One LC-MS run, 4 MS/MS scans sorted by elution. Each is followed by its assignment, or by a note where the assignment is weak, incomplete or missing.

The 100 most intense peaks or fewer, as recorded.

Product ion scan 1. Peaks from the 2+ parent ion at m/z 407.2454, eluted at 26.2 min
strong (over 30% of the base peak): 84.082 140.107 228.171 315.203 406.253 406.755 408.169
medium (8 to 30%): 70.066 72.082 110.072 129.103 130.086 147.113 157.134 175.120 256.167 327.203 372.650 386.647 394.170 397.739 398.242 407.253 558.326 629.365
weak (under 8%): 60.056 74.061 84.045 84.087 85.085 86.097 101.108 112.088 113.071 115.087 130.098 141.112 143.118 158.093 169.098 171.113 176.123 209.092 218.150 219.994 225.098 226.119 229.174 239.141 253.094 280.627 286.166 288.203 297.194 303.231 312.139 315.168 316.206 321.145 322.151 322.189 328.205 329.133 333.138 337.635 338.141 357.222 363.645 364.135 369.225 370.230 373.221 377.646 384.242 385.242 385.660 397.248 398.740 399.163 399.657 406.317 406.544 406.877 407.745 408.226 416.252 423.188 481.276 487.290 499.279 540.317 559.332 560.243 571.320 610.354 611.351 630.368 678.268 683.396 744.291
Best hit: K[Propionyl]AAATPAK
Reliability: 90%
Mass error: +0.8 ppm
Explained intensity: 37%
From protein: Nucleolin (NCL, P19338)
Stretches of unproven order: none
Assignments:
70.07,immonium P
74.06,immonium T
84.08,immonium K-NH3
85.09,immonium K-NH3 iso1
101.11,immonium K
129.10,y(1)-H2O
130.09,y(1)-NH3
147.11,y(1)
157.13,a(1)
218.15,y(2)
228.17,a(2)
229.17,a(2) iso1
239.14,b(2)-NH3
256.17,b(2)
297.19,y(3)-H2O
315.17,int(AAAT)
315.20,y(3)
316.21,y(3) iso1
327.20,b(3)
328.21,b(3) iso1
398.24,y(4)-H2O
416.25,y(4)
481.28,b(5)-H2O
487.29,y(5)
540.32,y(6)-H2O
558.33,y(6)
559.33,y(6) iso1
629.37,y(7)
630.37,y(7) iso1

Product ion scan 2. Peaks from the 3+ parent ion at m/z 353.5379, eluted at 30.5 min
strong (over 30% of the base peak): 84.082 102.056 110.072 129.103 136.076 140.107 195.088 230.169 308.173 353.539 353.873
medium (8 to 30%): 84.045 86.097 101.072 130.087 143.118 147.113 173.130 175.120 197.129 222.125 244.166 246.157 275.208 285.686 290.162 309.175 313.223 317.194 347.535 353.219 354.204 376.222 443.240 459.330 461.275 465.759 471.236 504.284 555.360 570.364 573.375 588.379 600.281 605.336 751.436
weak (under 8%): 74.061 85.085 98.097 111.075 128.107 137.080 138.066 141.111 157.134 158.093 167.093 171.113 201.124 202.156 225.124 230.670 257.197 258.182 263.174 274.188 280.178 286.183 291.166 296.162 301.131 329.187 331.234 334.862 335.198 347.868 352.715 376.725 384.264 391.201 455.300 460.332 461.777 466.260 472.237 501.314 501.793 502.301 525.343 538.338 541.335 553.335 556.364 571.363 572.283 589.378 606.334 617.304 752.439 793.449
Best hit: HGLYEK[Propionyl]KK
Reliability: 80%
Competing matches: HGLYEKK[Propionyl]K (confidence 10%)
Too few site-determining ions to place the modification firmly.
From protein: Small ribosomal subunit protein eS24 (RPS24, P62847)
Assignments (best match):
74.06,y(1)++
84.05,immonium E-H2O
84.08,immonium K-NH3
85.09,immonium K-NH3 iso1
86.10,immonium L/I
102.06,immonium E
110.07,immonium H
111.08,immonium H iso1
129.10,y(1)-H2O
130.09,y(1)-NH3
136.08,immonium Y
137.08,immonium Y iso1
143.12,int(GL-CO)
147.11,y(1)
167.09,a(2)
171.11,int(GL)
195.09,b(2)
230.17,y(3)++
230.67,y(3)++ iso1
257.20,y(2)-H2O
258.18,y(2)-NH3
275.21,y(2)
280.18,a(3)
285.69,y(4)-H2O++
290.16,b(3)-H2O
291.17,b(3)-H2O iso1
308.17,b(3)
309.18,b(3) iso1
313.22,int(K[Propionyl]K)
347.54,precursor-H2O+++
347.87,precursor-H2O+++ iso1
353.54,precursor+++
353.87,precursor+++ iso1
354.20,precursor+++ iso2
376.22,y(5)++
376.73,y(5)++ iso1
443.24,a(4)
459.33,y(3)
460.33,y(3) iso1
461.28,y(7)++
461.78,y(7)++ iso1
471.24,b(4)
472.24,b(4) iso1
570.36,y(4)-H2O
571.36,y(4)-H2O iso1
572.28,a(5)
588.38,y(4)
589.38,y(4) iso1
600.28,b(5)
751.44,y(5)
752.44,y(5) iso1

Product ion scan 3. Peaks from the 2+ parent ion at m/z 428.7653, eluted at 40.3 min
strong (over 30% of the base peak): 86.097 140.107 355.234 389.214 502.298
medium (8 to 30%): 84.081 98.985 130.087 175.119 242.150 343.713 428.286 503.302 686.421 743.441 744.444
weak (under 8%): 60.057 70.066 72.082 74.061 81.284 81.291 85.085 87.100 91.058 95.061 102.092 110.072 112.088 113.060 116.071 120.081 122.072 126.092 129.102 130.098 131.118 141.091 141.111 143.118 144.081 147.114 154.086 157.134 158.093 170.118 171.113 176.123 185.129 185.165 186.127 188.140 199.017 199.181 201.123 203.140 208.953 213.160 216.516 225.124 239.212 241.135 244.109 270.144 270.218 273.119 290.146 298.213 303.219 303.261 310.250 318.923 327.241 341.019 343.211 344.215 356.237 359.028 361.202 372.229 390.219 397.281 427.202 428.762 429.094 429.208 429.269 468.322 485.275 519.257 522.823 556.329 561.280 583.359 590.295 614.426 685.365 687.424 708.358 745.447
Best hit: LGK[Propionyl]IVDR
Reliability: 90%
Mass error: -2.0 ppm
Explained intensity: 61%
From protein: Reticulocalbin-1 (RCN1, Q15293)
Stretches of unproven order: none
Assignments:
72.08,immonium V
86.10,immonium L/I
87.10,immonium L/I iso1
112.09,immonium R-NH3
143.12,a(2)
158.09,y(1)-NH3
171.11,b(2)
175.12,y(1)
176.12,y(1) iso1
185.17,int(IV-CO)
213.16,int(IV)
242.15,int(GK[Propionyl])
270.22,int(K[Propionyl]I-CO)
273.12,y(2)-NH3
290.15,y(2)
298.21,int(K[Propionyl]I)
327.24,a(3)
343.71,y(5)++
344.22,y(5)++ iso1
355.23,b(3)
356.24,b(3) iso1
389.21,y(3)
390.22,y(3) iso1
397.28,int(K[Propionyl]IV)
468.32,b(4)
485.28,y(4)-NH3
502.30,y(4)
503.30,y(4) iso1
686.42,y(5)
687.42,y(5) iso1
743.44,y(6)
744.44,y(6) iso1
745.45,y(6) iso2

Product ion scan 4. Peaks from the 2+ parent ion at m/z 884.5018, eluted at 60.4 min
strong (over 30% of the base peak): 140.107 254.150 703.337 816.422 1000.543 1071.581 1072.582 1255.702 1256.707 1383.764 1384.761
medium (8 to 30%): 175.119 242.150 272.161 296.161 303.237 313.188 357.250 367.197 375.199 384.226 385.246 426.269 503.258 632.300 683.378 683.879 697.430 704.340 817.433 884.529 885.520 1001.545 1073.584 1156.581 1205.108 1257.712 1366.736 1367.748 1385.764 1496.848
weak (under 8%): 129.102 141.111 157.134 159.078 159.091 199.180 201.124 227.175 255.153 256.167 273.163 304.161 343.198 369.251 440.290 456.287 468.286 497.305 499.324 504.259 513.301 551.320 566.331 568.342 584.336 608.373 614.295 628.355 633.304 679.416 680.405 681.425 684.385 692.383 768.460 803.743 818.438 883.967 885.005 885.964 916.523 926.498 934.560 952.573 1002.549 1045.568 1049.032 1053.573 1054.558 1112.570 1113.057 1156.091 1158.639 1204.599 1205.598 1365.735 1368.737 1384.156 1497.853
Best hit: ASLIQK[Propionyl]AK[Propionyl]LAEQAER
Reliability: 90%
Mass error: -0.0 ppm
Explained intensity: 79%
From protein: 14-3-3 protein sigma (SFN, P31947)
Stretches of unproven order: A1-S2
Assignments:
159.08,b(2)
175.12,y(1)
199.18,int(LI-CO)
201.12,int(SL)
227.18,int(LI)
242.15,int(IQ)
254.15,b(3)-H2O
255.15,b(3)-H2O iso1
256.17,int(K[Propionyl]A)
272.16,b(3)
273.16,b(3) iso1
304.16,y(2)
313.19,int(QK[Propionyl])
357.25,a(4)
369.25,int(AK[Propionyl]L)
375.20,y(3)
384.23,int(QK[Propionyl]A)
385.25,b(4)
426.27,int(IQK[Propionyl])
440.29,int(K[Propionyl]AK[Propionyl])
468.29,b(8)-NH3++
497.31,int(IQK[Propionyl]A)
503.26,y(4)
504.26,y(4) iso1
513.30,b(5)
568.34,int(QK[Propionyl]AK[Propionyl])
614.30,y(5)-H2O
628.36,y(10)++
632.30,y(5)
633.30,y(5) iso1
679.42,b(6)-H2O
680.41,b(6)-NH3
683.38,y(11)-H2O++
683.88,y(11)-H2O++ iso1
684.39,y(11)-H2O++ iso2
692.38,y(11)++
697.43,b(6)
703.34,y(6)
704.34,y(6) iso1
768.46,b(7)
816.42,y(7)
1000.54,y(8)
1001.55,y(8) iso1
1002.55,y(8) iso2
1053.57,y(9)-H2O
1054.56,y(9)-NH3
1071.58,y(9)
1072.58,y(9) iso1
1073.58,y(9) iso2
1255.70,y(10)
1256.71,y(10) iso1
1257.71,y(10) iso2
1366.74,y(11)-NH3
1367.75,y(11)-NH3 iso1
1383.76,y(11)
1384.76,y(11) iso1
1385.76,y(11) iso2
1496.85,y(12)
1497.85,y(12) iso1

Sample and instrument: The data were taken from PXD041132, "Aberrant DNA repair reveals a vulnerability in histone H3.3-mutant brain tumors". This sample is of Homo sapiens origin. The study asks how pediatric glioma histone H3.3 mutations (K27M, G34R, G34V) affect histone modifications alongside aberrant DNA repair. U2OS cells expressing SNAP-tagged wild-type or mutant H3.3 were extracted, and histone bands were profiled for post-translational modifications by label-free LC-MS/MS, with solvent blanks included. Sample details: strain: U2OS; material: cells (histone gel bands from total extract). Digestion of the proteins employed trypsin. Spectra from Q Exactive HF, fragmentation method HCD.